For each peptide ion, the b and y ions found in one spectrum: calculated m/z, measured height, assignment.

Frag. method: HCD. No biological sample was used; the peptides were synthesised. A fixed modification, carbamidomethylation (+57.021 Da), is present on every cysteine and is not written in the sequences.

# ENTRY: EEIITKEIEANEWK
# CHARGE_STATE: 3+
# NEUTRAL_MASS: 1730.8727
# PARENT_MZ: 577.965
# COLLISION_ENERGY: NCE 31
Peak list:
  1247.627 -> I=9 y10
  1146.579 -> I=8 y9
  801.922 -> I=2 y13++
  737.401 -> I=17 y12++
  680.859 -> I=49 y11++
  624.317 -> I=100 y10++
  586.308 -> I=2 b5
  573.793 -> I=17 y9++
  485.261 -> I=1 b4
  372.177 -> I=5 b3
  259.092 -> I=15 b2
  147.113 -> I=7 y1
//

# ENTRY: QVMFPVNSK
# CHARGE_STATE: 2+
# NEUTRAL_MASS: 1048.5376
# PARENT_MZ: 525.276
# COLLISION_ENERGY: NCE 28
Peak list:
  921.486 -> I=4 y8
  822.418 -> I=51 y7
  691.377 -> I=28 y6
  544.309 -> I=100 y5
  447.256 -> I=3 y4
  411.713 -> I=1 y7++
  359.175 -> I=4 b3
  348.188 -> I=11 y3
  346.192 -> I=7 y6++
  272.658 -> I=4 y5++
  234.145 -> I=5 y2
  228.134 -> I=12 b2
  147.113 -> I=6 y1
//

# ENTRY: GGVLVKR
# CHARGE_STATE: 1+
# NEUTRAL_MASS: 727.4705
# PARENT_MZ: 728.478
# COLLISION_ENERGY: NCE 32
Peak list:
  426.271 -> I=16 b5
  402.282 -> I=5 y3
  327.203 -> I=68 b4
  303.214 -> I=11 y2
  214.119 -> I=35 b3
  175.119 -> I=100 y1
//

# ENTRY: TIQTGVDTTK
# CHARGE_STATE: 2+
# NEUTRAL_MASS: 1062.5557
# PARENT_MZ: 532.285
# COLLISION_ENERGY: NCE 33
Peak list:
  962.515 -> I=2 y9
  849.431 -> I=79 y8
  721.373 -> I=100 y7
  620.325 -> I=64 y6
  563.304 -> I=11 y5
  464.235 -> I=57 y4
  444.245 -> I=2 b4
  425.219 -> I=2 y8++
  361.190 -> I=1 y7++
  349.208 -> I=38 y3
  343.198 -> I=11 b3
  310.666 -> I=1 y6++
  248.160 -> I=18 y2
  215.139 -> I=42 b2
  147.113 -> I=14 y1
//

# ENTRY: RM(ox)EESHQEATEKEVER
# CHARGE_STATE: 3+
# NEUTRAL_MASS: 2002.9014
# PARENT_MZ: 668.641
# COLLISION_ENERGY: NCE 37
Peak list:
  1218.596 -> I=29 y10
  1090.537 -> I=94 y9
  961.495 -> I=100 y8
  890.458 -> I=92 y7
  789.410 -> I=41 y6
  786.320 -> I=53 b6
  660.367 -> I=47 y5
  649.261 -> I=44 b5
  562.229 -> I=19 b4
  557.733 -> I=19 b9++
  532.273 -> I=36 y4
  522.214 -> I=34 b8++
  457.693 -> I=40 b7++
  445.733 -> I=10 y7++
  403.230 -> I=23 y3
  393.664 -> I=25 b6++
  304.162 -> I=12 y2
  175.119 -> I=58 y1
//

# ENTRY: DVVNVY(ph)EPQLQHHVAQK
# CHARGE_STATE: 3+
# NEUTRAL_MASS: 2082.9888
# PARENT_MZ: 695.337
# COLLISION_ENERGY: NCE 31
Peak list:
  1557.721 -> I=4 y12
  1314.691 -> I=5 y11
  1185.649 -> I=31 y10
  960.537 -> I=12 y8
  935.454 -> I=20 y15++
  885.920 -> I=53 y14++
  847.453 -> I=11 y7
  828.898 -> I=40 y13++
  779.364 -> I=70 y12++
  719.395 -> I=17 y6
  657.849 -> I=10 y11++
  593.328 -> I=66 y10++
  582.336 -> I=14 y5
  527.282 -> I=6 b5
  445.277 -> I=9 y4
  428.214 -> I=15 b4
  360.201 -> I=1 y6++
  346.208 -> I=22 y3
  314.171 -> I=18 b3
  275.171 -> I=10 y2
  215.103 -> I=100 b2
  147.113 -> I=8 y1
//

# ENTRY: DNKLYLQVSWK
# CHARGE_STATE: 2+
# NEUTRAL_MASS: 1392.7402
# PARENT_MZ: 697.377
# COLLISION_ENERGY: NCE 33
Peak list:
  1164.678 -> I=6 y9
  1061.563 -> I=2 b9
  1036.583 -> I=60 y8
  974.531 -> I=2 b8
  923.499 -> I=100 y7
  875.462 -> I=4 b7
  760.435 -> I=46 y6
  747.404 -> I=5 b6
  647.351 -> I=24 y5
  639.864 -> I=9 y10++
  634.320 -> I=12 b5
  582.842 -> I=24 y9++
  519.293 -> I=37 y4
  471.256 -> I=54 b4
  438.235 -> I=2 b7++
  420.224 -> I=69 y3
  358.172 -> I=21 b3
  333.192 -> I=39 y2
  230.077 -> I=15 b2
  147.113 -> I=31 y1
//

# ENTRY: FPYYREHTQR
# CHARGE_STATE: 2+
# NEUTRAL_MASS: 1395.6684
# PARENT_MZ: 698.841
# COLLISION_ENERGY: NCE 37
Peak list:
  1222.564 -> I=17 b9
  1094.505 -> I=8 b8
  993.458 -> I=13 b7
  856.399 -> I=13 b6
  727.356 -> I=13 b5
  670.327 -> I=34 y5
  625.307 -> I=38 y9++
  611.786 -> I=5 b9++
  576.781 -> I=6 y8++
  571.255 -> I=7 b4
  547.756 -> I=8 b8++
  541.284 -> I=58 y4
  495.249 -> I=7 y7++
  413.718 -> I=6 y6++
  408.192 -> I=15 b3
  404.225 -> I=15 y3
  303.178 -> I=11 y2
  245.128 -> I=33 b2
  175.119 -> I=100 y1
//

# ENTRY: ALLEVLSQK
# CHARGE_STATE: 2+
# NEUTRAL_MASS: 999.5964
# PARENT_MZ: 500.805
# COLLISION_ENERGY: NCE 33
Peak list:
  929.567 -> I=3 y8
  816.483 -> I=100 y7
  703.398 -> I=78 y6
  574.356 -> I=57 y5
  526.324 -> I=2 b5
  475.287 -> I=32 y4
  427.255 -> I=5 b4
  408.745 -> I=4 y7++
  362.203 -> I=44 y3
  298.213 -> I=10 b3
  275.171 -> I=10 y2
  185.128 -> I=53 b2
  147.113 -> I=6 y1
//

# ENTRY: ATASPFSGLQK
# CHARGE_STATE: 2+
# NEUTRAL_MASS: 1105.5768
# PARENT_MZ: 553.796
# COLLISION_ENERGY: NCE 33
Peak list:
  1035.547 -> I=1 y10
  934.499 -> I=30 y9
  863.462 -> I=33 y8
  776.430 -> I=100 y7
  679.377 -> I=24 y6
  532.309 -> I=35 y5
  445.277 -> I=16 y4
  432.235 -> I=8 y8++
  388.719 -> I=52 y7++
  388.255 -> I=6 y3
  340.192 -> I=1 y6++
  331.161 -> I=9 b4
  275.171 -> I=13 y2
  244.129 -> I=4 b3
  173.092 -> I=40 b2
  147.113 -> I=9 y1
//

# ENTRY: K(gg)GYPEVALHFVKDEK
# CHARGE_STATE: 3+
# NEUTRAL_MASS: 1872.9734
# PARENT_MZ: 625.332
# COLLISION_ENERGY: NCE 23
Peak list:
  972.515 -> I=10 b8
  864.441 -> I=14 b14++
  859.431 -> I=9 b7
  816.425 -> I=26 y14++
  799.920 -> I=100 b13++
  787.914 -> I=16 y13++
  765.414 -> I=17 y6
  742.406 -> I=7 b12++
  706.383 -> I=52 y12++
  678.359 -> I=6 b11++
  628.825 -> I=8 b10++
  618.346 -> I=11 y5
  593.335 -> I=14 y10++
  560.283 -> I=5 b4
  555.291 -> I=15 b9++
  508.282 -> I=6 y8++
  463.230 -> I=21 b3
  451.740 -> I=9 y7++
  391.182 -> I=4 y3
  300.167 -> I=8 b2
  276.155 -> I=42 y2
  147.113 -> I=13 y1
//